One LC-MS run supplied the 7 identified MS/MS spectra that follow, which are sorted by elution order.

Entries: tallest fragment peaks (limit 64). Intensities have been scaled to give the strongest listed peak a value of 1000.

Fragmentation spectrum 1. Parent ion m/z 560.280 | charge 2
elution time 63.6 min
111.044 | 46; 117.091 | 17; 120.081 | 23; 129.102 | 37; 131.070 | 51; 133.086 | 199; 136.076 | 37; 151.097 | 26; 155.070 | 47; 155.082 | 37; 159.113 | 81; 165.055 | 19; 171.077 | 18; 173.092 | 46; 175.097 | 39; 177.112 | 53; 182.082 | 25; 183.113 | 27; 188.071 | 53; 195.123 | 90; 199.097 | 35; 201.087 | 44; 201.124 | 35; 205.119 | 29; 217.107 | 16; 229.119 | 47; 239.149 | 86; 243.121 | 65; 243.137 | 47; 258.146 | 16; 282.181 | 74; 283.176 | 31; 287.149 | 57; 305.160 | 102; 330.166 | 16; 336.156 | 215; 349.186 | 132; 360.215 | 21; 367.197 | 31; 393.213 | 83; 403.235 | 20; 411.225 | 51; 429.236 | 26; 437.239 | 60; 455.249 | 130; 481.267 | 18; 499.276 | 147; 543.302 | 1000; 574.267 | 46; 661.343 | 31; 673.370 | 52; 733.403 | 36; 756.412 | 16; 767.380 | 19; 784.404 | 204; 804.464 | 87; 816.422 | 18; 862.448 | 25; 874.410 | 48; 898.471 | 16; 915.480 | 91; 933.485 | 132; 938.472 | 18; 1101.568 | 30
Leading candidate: KEANMPLPGY
Match probability: 90%
Also possible: none close
Ion assignments:
111.044 | 46 "?"; 117.091 | 17 "?"; 120.081 | 23 "?"; 129.102 | 37 "?"; 131.070 | 51 "?"; 133.086 | 199 "?"; 136.076 | 37 "Y immonium"; 151.097 | 26 "?"; 155.070 | 47 "?"; 155.082 | 37 "?"; 159.113 | 81 "?"; 165.055 | 19 "?"; 171.077 | 18 "?"; 173.092 | 46 "?"; 175.097 | 39 "?"; 177.112 | 53 "?"; 182.082 | 25 "y1"; 183.113 | 27 "?"; 188.071 | 53 "?"; 195.123 | 90 "?"; 199.097 | 35 "?"; 201.087 | 44 "?"; 201.124 | 35 "?"; 205.119 | 29 "?"; 217.107 | 16 "?"; 229.119 | 47 "?"; 239.149 | 86 "?"; 243.121 | 65 "?"; 243.137 | 47 "?"; 258.146 | 16 "b2"; 282.181 | 74 "?"; 283.176 | 31 "?"; 287.149 | 57 "?"; 305.160 | 102 "?"; 330.166 | 16 "?"; 336.156 | 215 "y3"; 349.186 | 132 "?"; 360.215 | 21 "?"; 367.197 | 31 "?"; 393.213 | 83 "?"; 403.235 | 20 "?"; 411.225 | 51 "?"; 429.236 | 26 "?"; 437.239 | 60 "?"; 455.249 | 130 "?"; 481.267 | 18 "?"; 499.276 | 147 "?"; 543.302 | 1000 "?"; 574.267 | 46 "b5"; 661.343 | 31 "?"; 673.370 | 52 "?"; 733.403 | 36 "?"; 756.412 | 16 "a7"; 767.380 | 19 "b7-NH3"; 784.404 | 204 "b7"; 804.464 | 87 "?"; 816.422 | 18 "?"; 862.448 | 25 "?"; 874.410 | 48 "?"; 898.471 | 16 "?"; 915.480 | 91 "?"; 933.485 | 132 "?"; 938.472 | 18 "b9"; 1101.568 | 30 "?"

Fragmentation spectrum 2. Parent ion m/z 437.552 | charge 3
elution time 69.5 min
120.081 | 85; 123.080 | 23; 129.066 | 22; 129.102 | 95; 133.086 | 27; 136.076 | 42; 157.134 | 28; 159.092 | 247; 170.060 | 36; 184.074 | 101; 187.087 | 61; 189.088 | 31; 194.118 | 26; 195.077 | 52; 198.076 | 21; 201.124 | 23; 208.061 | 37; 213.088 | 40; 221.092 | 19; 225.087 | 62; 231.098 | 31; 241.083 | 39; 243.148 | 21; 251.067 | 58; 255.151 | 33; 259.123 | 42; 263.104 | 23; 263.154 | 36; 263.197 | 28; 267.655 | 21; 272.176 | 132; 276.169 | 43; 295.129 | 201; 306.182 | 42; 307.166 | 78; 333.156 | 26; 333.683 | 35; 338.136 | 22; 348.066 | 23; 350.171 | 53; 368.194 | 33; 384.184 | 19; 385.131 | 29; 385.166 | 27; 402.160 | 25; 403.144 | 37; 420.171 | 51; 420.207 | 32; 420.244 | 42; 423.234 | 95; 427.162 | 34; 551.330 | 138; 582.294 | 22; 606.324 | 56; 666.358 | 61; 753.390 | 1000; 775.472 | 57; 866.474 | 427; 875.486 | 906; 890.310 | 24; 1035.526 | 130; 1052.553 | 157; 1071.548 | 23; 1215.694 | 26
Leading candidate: EEWISDKTRF
Match probability: 99%
Also possible: none close
Ion assignments:
120.081 | 85 "F immonium"; 123.080 | 23 "?"; 129.066 | 22 "?"; 129.102 | 95 "?"; 133.086 | 27 "?"; 136.076 | 42 "?"; 157.134 | 28 "?"; 159.092 | 247 "W immonium"; 170.060 | 36 "?"; 184.074 | 101 "?"; 187.087 | 61 "?"; 189.088 | 31 "?"; 194.118 | 26 "?"; 195.077 | 52 "?"; 198.076 | 21 "?"; 201.124 | 23 "internal IS"; 208.061 | 37 "?"; 213.088 | 40 "?"; 221.092 | 19 "?"; 225.087 | 62 "?"; 231.098 | 31 "a2"; 241.083 | 39 "b2-H2O"; 243.148 | 21 "?"; 251.067 | 58 "?"; 255.151 | 33 "?"; 259.123 | 42 "?"; 263.104 | 23 "?"; 263.154 | 36 "?"; 263.197 | 28 "?"; 267.655 | 21 "y4-NH3^2+"; 272.176 | 132 "?"; 276.169 | 43 "y4^2+"; 295.129 | 201 "?"; 306.182 | 42 "?"; 307.166 | 78 "?"; 333.156 | 26 "?"; 333.683 | 35 "y5^2+"; 338.136 | 22 "?"; 348.066 | 23 "?"; 350.171 | 53 "?"; 368.194 | 33 "y6-H2O^2+"; 384.184 | 19 "?"; 385.131 | 29 "?"; 385.166 | 27 "?"; 402.160 | 25 "?"; 403.144 | 37 "?"; 420.171 | 51 "?"; 420.207 | 32 "?"; 420.244 | 42 "?"; 423.234 | 95 "y3"; 427.162 | 34 "b3-H2O"; 551.330 | 138 "y4"; 582.294 | 22 "y9-H2O^2+"; 606.324 | 56 "?"; 666.358 | 61 "y5"; 753.390 | 1000 "y6"; 775.472 | 57 "?"; 866.474 | 427 "y7"; 875.486 | 906 "?"; 890.310 | 24 "?"; 1035.526 | 130 "y8-NH3"; 1052.553 | 157 "y8"; 1071.548 | 23 "?"; 1215.694 | 26 "?"

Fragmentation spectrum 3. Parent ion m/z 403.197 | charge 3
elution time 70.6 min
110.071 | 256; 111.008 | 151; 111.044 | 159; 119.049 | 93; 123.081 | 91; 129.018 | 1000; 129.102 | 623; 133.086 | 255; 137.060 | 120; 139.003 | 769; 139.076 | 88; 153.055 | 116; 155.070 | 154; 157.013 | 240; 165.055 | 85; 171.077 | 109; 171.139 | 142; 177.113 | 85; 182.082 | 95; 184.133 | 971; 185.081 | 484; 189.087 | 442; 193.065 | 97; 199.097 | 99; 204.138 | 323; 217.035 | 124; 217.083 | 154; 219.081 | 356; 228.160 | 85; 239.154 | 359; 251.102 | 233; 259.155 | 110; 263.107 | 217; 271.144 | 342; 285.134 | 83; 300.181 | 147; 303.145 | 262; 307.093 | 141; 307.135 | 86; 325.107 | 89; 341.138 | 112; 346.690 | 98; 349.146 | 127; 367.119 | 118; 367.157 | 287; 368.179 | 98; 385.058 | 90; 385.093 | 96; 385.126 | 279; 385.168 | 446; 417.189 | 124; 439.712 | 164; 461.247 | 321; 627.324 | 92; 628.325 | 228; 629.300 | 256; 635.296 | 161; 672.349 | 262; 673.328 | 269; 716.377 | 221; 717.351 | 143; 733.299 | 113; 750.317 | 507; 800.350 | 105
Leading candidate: SEIKDFANHF
Match probability: 99%
Also possible: none close
Ion assignments:
110.071 | 256 "H immonium"; 111.008 | 151 "?"; 111.044 | 159 "?"; 119.049 | 93 "?"; 123.081 | 91 "?"; 129.018 | 1000 "?"; 129.102 | 623 "?"; 133.086 | 255 "?"; 137.060 | 120 "?"; 139.003 | 769 "?"; 139.076 | 88 "?"; 153.055 | 116 "?"; 155.070 | 154 "?"; 157.013 | 240 "?"; 165.055 | 85 "?"; 171.077 | 109 "?"; 171.139 | 142 "?"; 177.113 | 85 "?"; 182.082 | 95 "?"; 184.133 | 971 "?"; 185.081 | 484 "?"; 189.087 | 442 "a2"; 193.065 | 97 "?"; 199.097 | 99 "?"; 204.138 | 323 "?"; 217.035 | 124 "?"; 217.083 | 154 "b2"; 219.081 | 356 "?"; 228.160 | 85 "?"; 239.154 | 359 "?"; 251.102 | 233 "?"; 259.155 | 110 "?"; 263.107 | 217 "?"; 271.144 | 342 "?"; 285.134 | 83 "y2-H2O"; 300.181 | 147 "?"; 303.145 | 262 "y2"; 307.093 | 141 "?"; 307.135 | 86 "?"; 325.107 | 89 "?"; 341.138 | 112 "?"; 346.690 | 98 "?"; 349.146 | 127 "?"; 367.119 | 118 "?"; 367.157 | 287 "y6-NH3^2+"; 368.179 | 98 "?"; 385.058 | 90 "?"; 385.093 | 96 "?"; 385.126 | 279 "?"; 385.168 | 446 "?"; 417.189 | 124 "y3"; 439.712 | 164 "y7^2+"; 461.247 | 321 "?"; 627.324 | 92 "?"; 628.325 | 228 "?"; 629.300 | 256 "?"; 635.296 | 161 "y5"; 672.349 | 262 "?"; 673.328 | 269 "?"; 716.377 | 221 "?"; 717.351 | 143 "?"; 733.299 | 113 "y6-NH3"; 750.317 | 507 "y6"; 800.350 | 105 "?"

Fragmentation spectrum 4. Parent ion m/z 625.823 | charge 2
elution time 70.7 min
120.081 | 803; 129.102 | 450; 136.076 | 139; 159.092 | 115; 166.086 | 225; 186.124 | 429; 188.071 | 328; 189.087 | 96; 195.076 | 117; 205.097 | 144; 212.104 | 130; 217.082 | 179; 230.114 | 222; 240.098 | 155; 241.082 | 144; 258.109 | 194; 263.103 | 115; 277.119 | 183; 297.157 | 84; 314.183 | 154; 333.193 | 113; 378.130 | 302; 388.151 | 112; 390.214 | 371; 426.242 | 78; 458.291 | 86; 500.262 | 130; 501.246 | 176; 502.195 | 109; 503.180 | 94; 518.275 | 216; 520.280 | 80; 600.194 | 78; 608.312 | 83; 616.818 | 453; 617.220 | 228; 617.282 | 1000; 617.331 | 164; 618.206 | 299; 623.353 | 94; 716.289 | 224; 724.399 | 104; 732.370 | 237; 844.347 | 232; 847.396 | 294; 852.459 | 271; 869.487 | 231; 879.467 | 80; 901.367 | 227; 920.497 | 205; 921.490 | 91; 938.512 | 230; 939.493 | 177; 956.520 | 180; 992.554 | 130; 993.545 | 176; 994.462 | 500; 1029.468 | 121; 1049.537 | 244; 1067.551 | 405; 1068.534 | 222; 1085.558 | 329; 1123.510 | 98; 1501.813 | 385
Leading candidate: QELRITQSEF
Match probability: 90%
Also possible: none close
Ion assignments:
120.081 | 803 "F immonium"; 129.102 | 450 "?"; 136.076 | 139 "?"; 159.092 | 115 "?"; 166.086 | 225 "y1"; 186.124 | 429 "?"; 188.071 | 328 "?"; 189.087 | 96 "?"; 195.076 | 117 "?"; 205.097 | 144 "?"; 212.104 | 130 "?"; 217.082 | 179 "?"; 230.114 | 222 "a2"; 240.098 | 155 "b2-H2O"; 241.082 | 144 "b2-NH3"; 258.109 | 194 "b2"; 263.103 | 115 "?"; 277.119 | 183 "y2-H2O"; 297.157 | 84 "?"; 314.183 | 154 "?"; 333.193 | 113 "?"; 378.130 | 302 "?"; 388.151 | 112 "?"; 390.214 | 371 "?"; 426.242 | 78 "b7-H2O^2+"; 458.291 | 86 "?"; 500.262 | 130 "?"; 501.246 | 176 "?"; 502.195 | 109 "?"; 503.180 | 94 "?"; 518.275 | 216 "?"; 520.280 | 80 "?"; 600.194 | 78 "?"; 608.312 | 83 "?"; 616.818 | 453 "p-H2O^2+"; 617.220 | 228 "?"; 617.282 | 1000 "?"; 617.331 | 164 "?"; 618.206 | 299 "?"; 623.353 | 94 "b5-NH3"; 716.289 | 224 "?"; 724.399 | 104 "b6-NH3"; 732.370 | 237 "?"; 844.347 | 232 "?"; 847.396 | 294 "?"; 852.459 | 271 "b7-NH3"; 869.487 | 231 "b7"; 879.467 | 80 "?"; 901.367 | 227 "?"; 920.497 | 205 "?"; 921.490 | 91 "?"; 938.512 | 230 "b8-H2O"; 939.493 | 177 "b8-NH3"; 956.520 | 180 "b8"; 992.554 | 130 "?"; 993.545 | 176 "y8"; 994.462 | 500 "?"; 1029.468 | 121 "?"; 1049.537 | 244 "?"; 1067.551 | 405 "b9-H2O"; 1068.534 | 222 "b9-NH3"; 1085.558 | 329 "b9"; 1123.510 | 98 "?"; 1501.813 | 385 "?"

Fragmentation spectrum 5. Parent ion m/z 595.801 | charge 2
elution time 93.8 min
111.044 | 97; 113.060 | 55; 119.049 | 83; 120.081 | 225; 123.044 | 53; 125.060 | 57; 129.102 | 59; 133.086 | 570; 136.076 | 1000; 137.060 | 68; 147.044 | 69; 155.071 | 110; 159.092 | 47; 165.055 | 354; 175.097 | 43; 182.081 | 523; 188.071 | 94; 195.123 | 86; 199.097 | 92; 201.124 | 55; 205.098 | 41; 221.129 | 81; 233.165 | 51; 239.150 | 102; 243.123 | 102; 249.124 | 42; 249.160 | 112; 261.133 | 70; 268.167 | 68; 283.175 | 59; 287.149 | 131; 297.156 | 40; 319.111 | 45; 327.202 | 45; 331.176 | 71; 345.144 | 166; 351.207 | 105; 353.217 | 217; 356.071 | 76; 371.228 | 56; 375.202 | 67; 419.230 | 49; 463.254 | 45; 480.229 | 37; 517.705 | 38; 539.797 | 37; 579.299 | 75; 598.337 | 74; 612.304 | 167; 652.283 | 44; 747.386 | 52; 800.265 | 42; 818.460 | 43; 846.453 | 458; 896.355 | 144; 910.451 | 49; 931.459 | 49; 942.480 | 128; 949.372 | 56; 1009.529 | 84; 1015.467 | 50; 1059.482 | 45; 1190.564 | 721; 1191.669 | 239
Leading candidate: FTCKVPGLYY
Match probability: 99%
Also possible: none close
Ion assignments:
111.044 | 97 "?"; 113.060 | 55 "?"; 119.049 | 83 "?"; 120.081 | 225 "F immonium"; 123.044 | 53 "?"; 125.060 | 57 "?"; 129.102 | 59 "?"; 133.086 | 570 "?"; 136.076 | 1000 "Y immonium"; 137.060 | 68 "?"; 147.044 | 69 "?"; 155.071 | 110 "?"; 159.092 | 47 "?"; 165.055 | 354 "?"; 175.097 | 43 "?"; 182.081 | 523 "y1"; 188.071 | 94 "?"; 195.123 | 86 "?"; 199.097 | 92 "?"; 201.124 | 55 "?"; 205.098 | 41 "?"; 221.129 | 81 "a2"; 233.165 | 51 "?"; 239.150 | 102 "?"; 243.123 | 102 "?"; 249.124 | 42 "b2"; 249.160 | 112 "?"; 261.133 | 70 "?"; 268.167 | 68 "internal PGL"; 283.175 | 59 "?"; 287.149 | 131 "?"; 297.156 | 40 "?"; 319.111 | 45 "?"; 327.202 | 45 "?"; 331.176 | 71 "?"; 345.144 | 166 "y2"; 351.207 | 105 "?"; 353.217 | 217 "?"; 356.071 | 76 "?"; 371.228 | 56 "?"; 375.202 | 67 "?"; 419.230 | 49 "?"; 463.254 | 45 "?"; 480.229 | 37 "b4"; 517.705 | 38 "?"; 539.797 | 37 "?"; 579.299 | 75 "b5"; 598.337 | 74 "?"; 612.304 | 167 "y5"; 652.283 | 44 "?"; 747.386 | 52 "?"; 800.265 | 42 "?"; 818.460 | 43 "a8"; 846.453 | 458 "b8"; 896.355 | 144 "?"; 910.451 | 49 "?"; 931.459 | 49 "?"; 942.480 | 128 "y8"; 949.372 | 56 "?"; 1009.529 | 84 "b9"; 1015.467 | 50 "?"; 1059.482 | 45 "?"; 1190.564 | 721 "?"; 1191.669 | 239 "?"

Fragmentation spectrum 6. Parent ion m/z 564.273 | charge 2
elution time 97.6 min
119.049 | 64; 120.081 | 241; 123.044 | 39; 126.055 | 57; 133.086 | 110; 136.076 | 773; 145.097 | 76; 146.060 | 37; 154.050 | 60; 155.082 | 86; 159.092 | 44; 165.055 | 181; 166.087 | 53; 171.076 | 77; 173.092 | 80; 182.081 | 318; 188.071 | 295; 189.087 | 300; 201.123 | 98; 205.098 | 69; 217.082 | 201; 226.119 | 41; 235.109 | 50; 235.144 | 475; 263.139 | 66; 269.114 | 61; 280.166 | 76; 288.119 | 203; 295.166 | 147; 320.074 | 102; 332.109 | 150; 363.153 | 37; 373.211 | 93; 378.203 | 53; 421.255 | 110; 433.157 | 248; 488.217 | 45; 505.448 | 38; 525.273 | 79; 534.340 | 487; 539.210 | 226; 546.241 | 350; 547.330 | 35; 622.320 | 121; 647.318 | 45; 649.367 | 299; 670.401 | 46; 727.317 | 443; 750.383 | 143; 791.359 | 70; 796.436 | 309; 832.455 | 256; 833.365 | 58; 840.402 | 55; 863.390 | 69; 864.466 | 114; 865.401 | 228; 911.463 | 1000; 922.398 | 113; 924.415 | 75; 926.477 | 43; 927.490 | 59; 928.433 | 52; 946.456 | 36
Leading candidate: SEDFDIRVF
Match probability: 99%
Also possible: none close
Ion assignments:
119.049 | 64 "?"; 120.081 | 241 "F immonium"; 123.044 | 39 "?"; 126.055 | 57 "?"; 133.086 | 110 "?"; 136.076 | 773 "?"; 145.097 | 76 "?"; 146.060 | 37 "?"; 154.050 | 60 "?"; 155.082 | 86 "?"; 159.092 | 44 "?"; 165.055 | 181 "?"; 166.087 | 53 "y1"; 171.076 | 77 "?"; 173.092 | 80 "?"; 182.081 | 318 "?"; 188.071 | 295 "?"; 189.087 | 300 "a2"; 201.123 | 98 "?"; 205.098 | 69 "?"; 217.082 | 201 "b2"; 226.119 | 41 "?"; 235.109 | 50 "?"; 235.144 | 475 "?"; 263.139 | 66 "?"; 269.114 | 61 "?"; 280.166 | 76 "?"; 288.119 | 203 "?"; 295.166 | 147 "?"; 320.074 | 102 "?"; 332.109 | 150 "b3"; 363.153 | 37 "?"; 373.211 | 93 "?"; 378.203 | 53 "?"; 421.255 | 110 "y3"; 433.157 | 248 "?"; 488.217 | 45 "?"; 505.448 | 38 "?"; 525.273 | 79 "?"; 534.340 | 487 "y4"; 539.210 | 226 "?"; 546.241 | 350 "?"; 547.330 | 35 "?"; 622.320 | 121 "?"; 647.318 | 45 "?"; 649.367 | 299 "y5"; 670.401 | 46 "?"; 727.317 | 443 "?"; 750.383 | 143 "?"; 791.359 | 70 "?"; 796.436 | 309 "y6"; 832.455 | 256 "?"; 833.365 | 58 "?"; 840.402 | 55 "?"; 863.390 | 69 "b7"; 864.466 | 114 "?"; 865.401 | 228 "?"; 911.463 | 1000 "y7"; 922.398 | 113 "?"; 924.415 | 75 "?"; 926.477 | 43 "?"; 927.490 | 59 "?"; 928.433 | 52 "?"; 946.456 | 36 "?"

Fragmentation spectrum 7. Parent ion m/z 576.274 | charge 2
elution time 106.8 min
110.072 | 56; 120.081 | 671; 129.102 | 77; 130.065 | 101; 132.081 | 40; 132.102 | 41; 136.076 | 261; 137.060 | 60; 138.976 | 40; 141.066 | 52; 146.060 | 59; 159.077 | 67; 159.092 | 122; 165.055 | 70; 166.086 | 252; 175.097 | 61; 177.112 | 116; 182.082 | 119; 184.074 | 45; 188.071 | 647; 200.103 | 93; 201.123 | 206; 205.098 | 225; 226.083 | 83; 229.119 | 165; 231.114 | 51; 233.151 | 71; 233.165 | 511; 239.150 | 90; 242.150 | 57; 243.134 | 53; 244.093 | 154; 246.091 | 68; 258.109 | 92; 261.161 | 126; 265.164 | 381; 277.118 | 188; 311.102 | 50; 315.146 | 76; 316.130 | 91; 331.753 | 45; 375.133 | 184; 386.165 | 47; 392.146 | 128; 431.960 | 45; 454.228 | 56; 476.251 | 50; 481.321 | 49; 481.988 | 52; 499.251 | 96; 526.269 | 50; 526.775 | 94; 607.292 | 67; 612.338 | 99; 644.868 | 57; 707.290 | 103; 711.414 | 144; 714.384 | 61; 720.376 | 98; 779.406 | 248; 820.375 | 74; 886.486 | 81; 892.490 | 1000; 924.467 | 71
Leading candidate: GEAQLLMNEF
Match probability: 99%
Also possible: none close
Ion assignments:
110.072 | 56 "?"; 120.081 | 671 "F immonium"; 129.102 | 77 "?"; 130.065 | 101 "?"; 132.081 | 40 "?"; 132.102 | 41 "?"; 136.076 | 261 "?"; 137.060 | 60 "?"; 138.976 | 40 "?"; 141.066 | 52 "?"; 146.060 | 59 "?"; 159.077 | 67 "a2"; 159.092 | 122 "?"; 165.055 | 70 "?"; 166.086 | 252 "y1"; 175.097 | 61 "?"; 177.112 | 116 "?"; 182.082 | 119 "?"; 184.074 | 45 "?"; 188.071 | 647 "?"; 200.103 | 93 "?"; 201.123 | 206 "?"; 205.098 | 225 "?"; 226.083 | 83 "?"; 229.119 | 165 "?"; 231.114 | 51 "?"; 233.151 | 71 "?"; 233.165 | 511 "?"; 239.150 | 90 "?"; 242.150 | 57 "?"; 243.134 | 53 "?"; 244.093 | 154 "?"; 246.091 | 68 "?"; 258.109 | 92 "b3"; 261.161 | 126 "?"; 265.164 | 381 "?"; 277.118 | 188 "y2-H2O"; 311.102 | 50 "?"; 315.146 | 76 "?"; 316.130 | 91 "?"; 331.753 | 45 "?"; 375.133 | 184 "?"; 386.165 | 47 "b4"; 392.146 | 128 "y3-NH3"; 431.960 | 45 "?"; 454.228 | 56 "?"; 476.251 | 50 "?"; 481.321 | 49 "?"; 481.988 | 52 "?"; 499.251 | 96 "b5"; 526.269 | 50 "?"; 526.775 | 94 "?"; 607.292 | 67 "?"; 612.338 | 99 "b6"; 644.868 | 57 "?"; 707.290 | 103 "?"; 711.414 | 144 "?"; 714.384 | 61 "?"; 720.376 | 98 "?"; 779.406 | 248 "?"; 820.375 | 74 "?"; 886.486 | 81 "?"; 892.490 | 1000 "?"; 924.467 | 71 "?"

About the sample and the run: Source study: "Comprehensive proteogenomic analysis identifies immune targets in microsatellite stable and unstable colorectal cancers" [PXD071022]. organism=Homo sapiens. Recorded for this sample: material: primary tumor tissue (colon); clinical group: colorectal signet ring cell carcinoma; extract: HLA class I peptides (W6/32 immunoprecipitation). There was no protease digestion in this experiment. Tandem mass spectra were obtained on Orbitrap Ascend.